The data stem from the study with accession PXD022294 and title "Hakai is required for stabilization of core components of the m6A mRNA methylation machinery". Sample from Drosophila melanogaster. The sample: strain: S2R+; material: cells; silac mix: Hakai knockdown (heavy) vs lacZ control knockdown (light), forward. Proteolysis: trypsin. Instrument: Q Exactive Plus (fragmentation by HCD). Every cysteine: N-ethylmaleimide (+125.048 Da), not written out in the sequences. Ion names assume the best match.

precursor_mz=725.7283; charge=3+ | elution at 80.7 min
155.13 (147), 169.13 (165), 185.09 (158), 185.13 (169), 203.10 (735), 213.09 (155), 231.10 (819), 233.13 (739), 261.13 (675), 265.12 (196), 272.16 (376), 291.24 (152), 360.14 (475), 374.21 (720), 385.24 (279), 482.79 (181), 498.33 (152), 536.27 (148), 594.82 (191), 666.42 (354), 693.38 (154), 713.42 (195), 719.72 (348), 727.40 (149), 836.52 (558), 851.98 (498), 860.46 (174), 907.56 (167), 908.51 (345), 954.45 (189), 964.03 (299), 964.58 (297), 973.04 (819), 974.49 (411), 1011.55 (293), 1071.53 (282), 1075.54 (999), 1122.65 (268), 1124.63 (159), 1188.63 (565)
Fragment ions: 155.13 y1, 203.10 a2, 213.09 b2-H2O, 231.10 b2, 291.24 y2, 360.14 b3, 482.79 y9^2, 666.42 y5, 719.72 precursor-H2O^3, 836.52 y7, 851.98 y16^2, 907.56 y8, 908.51 y17^2, 954.45 b8, 964.03 y18-H2O^2, 964.58 y9, 973.04 y18^2, 1122.65 y11
Peptide call: TEELTEK[Label:13C(6)15N(2)]DVGTGAGLFEVK[Label:13C(6)15N(2)]K[Label:13C(6)15N(2)] (secure, 99%)
Modified residues: a heavy SILAC label on K7, a heavy SILAC label on K19 and a heavy SILAC label on K20
Formula: C76[13C]18H155N17[15N]6O34
Precursor mass error: +4.5 ppm
Share of listed intensity explained: 48%
Bond coverage: 11 of 19
From protein: T-complex protein 1 subunit gamma (CCT3, P48605)
Protein positions: 337-356
Organism: Drosophila melanogaster
Residues the ladder does not order: T1-E2, T5-D8, G10-T11, G14-L15, F16-V18